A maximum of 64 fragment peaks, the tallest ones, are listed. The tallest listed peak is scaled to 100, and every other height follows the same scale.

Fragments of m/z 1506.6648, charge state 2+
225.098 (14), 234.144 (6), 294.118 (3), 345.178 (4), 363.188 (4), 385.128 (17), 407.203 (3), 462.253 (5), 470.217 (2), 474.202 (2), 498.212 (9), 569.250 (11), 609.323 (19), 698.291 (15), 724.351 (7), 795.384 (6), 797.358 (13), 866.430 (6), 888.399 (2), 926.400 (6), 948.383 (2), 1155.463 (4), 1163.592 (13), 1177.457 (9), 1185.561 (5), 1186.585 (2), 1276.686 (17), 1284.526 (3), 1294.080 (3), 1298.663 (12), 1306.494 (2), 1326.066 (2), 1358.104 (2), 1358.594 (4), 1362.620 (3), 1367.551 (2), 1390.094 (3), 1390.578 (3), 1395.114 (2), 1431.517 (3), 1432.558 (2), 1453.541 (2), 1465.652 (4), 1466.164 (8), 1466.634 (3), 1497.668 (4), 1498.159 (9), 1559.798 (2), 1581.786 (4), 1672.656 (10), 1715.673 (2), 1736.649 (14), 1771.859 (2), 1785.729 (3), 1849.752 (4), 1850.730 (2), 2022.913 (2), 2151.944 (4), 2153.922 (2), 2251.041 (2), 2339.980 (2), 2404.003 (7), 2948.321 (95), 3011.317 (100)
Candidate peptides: {"SHC[Carbamidomethyl]IAEVENDEM[Oxidation]PADLPSLAADFVESK and a sodium ion in place of a proton (+21.982 Da), position not fixed by the fragments": "very likely"}
Taxon: Homo sapiens | Observed mass: 3011.315 Da
What each peak is: b2 225.098 | y2 234.144 | y3-H2O 345.178 | y3 363.188 | b3 385.128 | y4 462.253 | a4 470.217 | int. C[Carbamidomethyl]IAE 474.202 | b4 498.212 | b5 569.250 | y5 609.323 | b6 698.291 | y6 724.351 | y7 795.384 | b7 797.358 | y8 866.430 | b8 926.400 | y11 1163.592 | b10 1177.457 | y12 1276.686 | b11 1306.494 | b25 2+ 1390.094 | b12 1453.541 | parent-H2O 2+ 1497.668 | parent-NH3 2+ 1498.159 | y15 1559.798 | b15-CH4SO 1672.656 | b15 1736.649 | b16-CH4SO 1785.729 | y19-CH4SO 2022.913 | y21-CH4SO 2251.041 | b22 2404.003

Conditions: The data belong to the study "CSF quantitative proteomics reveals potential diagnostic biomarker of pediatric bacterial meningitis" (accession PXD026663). The material is from Homo sapiens. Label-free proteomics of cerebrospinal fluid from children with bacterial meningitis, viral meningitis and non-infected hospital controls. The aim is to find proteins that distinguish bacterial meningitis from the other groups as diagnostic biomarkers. Sample details: material: cerebrospinal fluid. Peptides were generated by digestion with trypsin. Instrument for these spectra: Q Exactive. Fragments with a clear isotope pattern were recalculated as singly charged ions.